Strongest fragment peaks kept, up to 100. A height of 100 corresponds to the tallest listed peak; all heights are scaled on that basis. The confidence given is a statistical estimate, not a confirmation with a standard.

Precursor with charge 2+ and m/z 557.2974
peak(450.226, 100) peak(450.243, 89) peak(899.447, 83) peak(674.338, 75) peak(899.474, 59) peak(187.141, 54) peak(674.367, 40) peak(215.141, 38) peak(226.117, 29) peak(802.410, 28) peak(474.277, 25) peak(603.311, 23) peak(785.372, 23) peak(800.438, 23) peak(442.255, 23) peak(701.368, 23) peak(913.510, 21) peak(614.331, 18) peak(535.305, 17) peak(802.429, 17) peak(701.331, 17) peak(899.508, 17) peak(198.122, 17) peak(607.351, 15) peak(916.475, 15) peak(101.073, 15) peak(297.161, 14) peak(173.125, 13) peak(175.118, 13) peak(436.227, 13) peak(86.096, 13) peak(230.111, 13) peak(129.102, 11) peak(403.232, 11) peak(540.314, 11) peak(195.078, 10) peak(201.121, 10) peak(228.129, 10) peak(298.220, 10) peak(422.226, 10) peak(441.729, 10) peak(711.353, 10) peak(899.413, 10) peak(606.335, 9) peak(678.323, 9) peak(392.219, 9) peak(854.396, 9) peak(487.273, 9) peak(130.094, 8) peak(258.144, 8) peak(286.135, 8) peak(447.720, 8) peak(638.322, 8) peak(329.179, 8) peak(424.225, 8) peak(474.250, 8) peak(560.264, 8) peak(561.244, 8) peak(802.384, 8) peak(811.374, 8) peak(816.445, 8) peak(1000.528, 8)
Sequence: TLPQAEALDR, probability 99%
PTMs: none
Calculated mass: 1112.5826 Da
Intensity explained: 37%
Bond coverage: 6 of 9
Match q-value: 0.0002
Protein match: GTP:AMP phosphotransferase AK3, mitochondrial (AK3, Q9UIJ7)
Position in protein: 95-104
Protein's organism: Homo sapiens
Order taken from the database: T1-L2, E6-A7, L8-D9
Fragment assignments: 86.096 imm. L/I, 175.118 y1, 187.141 a2, 215.141 b2, 403.232 y3, 450.226 y8²⁺, 603.311 y5, 674.338 y6, 711.353 b7, 785.372 y7-NH3, 802.410 y7, 899.447 y8

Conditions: Material from Homo sapiens was analysed. Sample details: material: induced pluripotent stem cells; strain: 32R1-P32. Proteolysis was carried out with trypsin. Acquisition was done on TripleTOF 5600.